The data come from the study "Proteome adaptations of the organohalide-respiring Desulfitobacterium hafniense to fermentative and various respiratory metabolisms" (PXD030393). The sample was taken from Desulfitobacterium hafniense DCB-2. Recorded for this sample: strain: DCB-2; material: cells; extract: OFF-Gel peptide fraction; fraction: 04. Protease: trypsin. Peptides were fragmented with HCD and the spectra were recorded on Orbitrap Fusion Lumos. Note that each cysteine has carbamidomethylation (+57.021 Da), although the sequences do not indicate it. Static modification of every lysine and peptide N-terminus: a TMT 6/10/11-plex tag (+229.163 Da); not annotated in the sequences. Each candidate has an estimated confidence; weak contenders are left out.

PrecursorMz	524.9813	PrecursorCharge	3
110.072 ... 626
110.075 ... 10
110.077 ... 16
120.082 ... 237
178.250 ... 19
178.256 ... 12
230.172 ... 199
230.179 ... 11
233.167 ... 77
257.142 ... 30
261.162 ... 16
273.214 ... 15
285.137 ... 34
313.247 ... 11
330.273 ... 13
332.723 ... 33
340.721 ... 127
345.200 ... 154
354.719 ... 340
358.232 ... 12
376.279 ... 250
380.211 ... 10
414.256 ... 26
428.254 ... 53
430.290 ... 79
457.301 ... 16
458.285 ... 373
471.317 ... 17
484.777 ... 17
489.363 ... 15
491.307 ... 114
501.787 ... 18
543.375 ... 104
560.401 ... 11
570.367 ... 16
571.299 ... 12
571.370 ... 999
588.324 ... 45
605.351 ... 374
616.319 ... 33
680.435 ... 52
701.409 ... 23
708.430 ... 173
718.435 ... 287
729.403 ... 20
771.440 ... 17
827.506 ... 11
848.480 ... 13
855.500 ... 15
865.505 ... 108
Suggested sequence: DLLHFLNDK, confident
Elemental formula: C67[13C]8H119N15[15N]2O19 | Theoretical neutral mass: 1571.9077 Da | Mass error: +9.1 ppm | Explained intensity: 91% | Bond coverage: 8 of 8 | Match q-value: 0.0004 | From protein: Cell division protein (Dhaf_2994, B8FYU4) | Protein positions: 535-543 | Protein's organism: Desulfitobacterium hafniense | Residues the ladder does not order: none
Labelled peaks: 571.37 b3+, 110.07 imm H, 605.35 y3+, 458.29 b2+, 354.72 b4++, 718.44 y4+, 376.28 y1+, 120.08 imm F, 230.17 tag ion, 708.43 b4+, 345.20 b1+, 491.31 y2+, 865.51 y5+, 543.38 a3+, 430.29 a2+, 233.17 int(FL-CO), 428.25 b5++, 680.44 a4+, 588.32 y3-NH3+, 285.14 int(HF), 257.14 int(HF-CO), 701.41 y4-NH3+, 501.79 y6++, 261.16 int(FL), 855.50 b5+, 848.48 y5-NH3+, 827.51 a5+